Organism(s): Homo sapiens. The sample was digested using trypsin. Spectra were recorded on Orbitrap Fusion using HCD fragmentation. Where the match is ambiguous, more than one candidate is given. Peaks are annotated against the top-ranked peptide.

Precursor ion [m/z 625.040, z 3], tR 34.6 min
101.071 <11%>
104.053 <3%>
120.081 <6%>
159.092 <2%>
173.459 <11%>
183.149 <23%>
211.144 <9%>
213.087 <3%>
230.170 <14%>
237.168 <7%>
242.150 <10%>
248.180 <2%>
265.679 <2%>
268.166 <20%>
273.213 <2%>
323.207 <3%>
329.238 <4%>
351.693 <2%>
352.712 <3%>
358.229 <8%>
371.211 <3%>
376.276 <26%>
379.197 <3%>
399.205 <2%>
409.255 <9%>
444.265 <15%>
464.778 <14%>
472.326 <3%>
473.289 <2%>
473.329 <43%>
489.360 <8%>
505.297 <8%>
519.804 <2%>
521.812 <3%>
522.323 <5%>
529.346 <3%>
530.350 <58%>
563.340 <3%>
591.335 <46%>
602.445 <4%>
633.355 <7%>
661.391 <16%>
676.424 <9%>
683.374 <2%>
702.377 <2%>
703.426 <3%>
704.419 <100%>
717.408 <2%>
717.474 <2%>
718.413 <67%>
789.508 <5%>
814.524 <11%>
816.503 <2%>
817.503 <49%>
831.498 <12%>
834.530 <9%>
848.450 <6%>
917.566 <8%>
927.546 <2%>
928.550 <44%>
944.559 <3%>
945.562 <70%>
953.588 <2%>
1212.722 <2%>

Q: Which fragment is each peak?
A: 376.28 = y1 | 473.33 = y2 | 237.17 = y2^2+ | 530.35 = y3 | 265.68 = y3^2+ | 661.39 = y4 | 718.41 = y5 | 831.50 = y6 | 928.55 = y7 | 464.78 = y7^2+ | 329.24 = b1 | 444.27 = b2 | 591.34 = b3 | 704.42 = b4 | 817.50 = b5 | 945.56 = b6 | 1212.72 = b9 | 927.55 = b6-18 | 563.34 = a3 | 676.42 = a4 | 789.51 = a5 | 917.57 = a6 | 183.15 = PL-28 internal | 211.14 = PL internal | 242.15 = LQ internal | 268.17 = PLG internal | 399.21 = PLGM internal | 101.07 = Q immonium | 104.05 = M immonium | 120.08 = F immonium | 230.17 = whole tag

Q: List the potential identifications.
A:
- [TMT6plex]-VDFILQPLGMGPK[TMT6plex] [0.99]

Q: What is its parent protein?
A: Carboxypeptidase Z (CPZ, Q66K79), residues 577 to 589.

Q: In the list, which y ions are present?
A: y1, y2, y3, y4, y5, y6 and y7.

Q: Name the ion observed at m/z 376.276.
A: The peak at m/z 376.276 is the ion y1, which here means the last residue (K), charge 1+.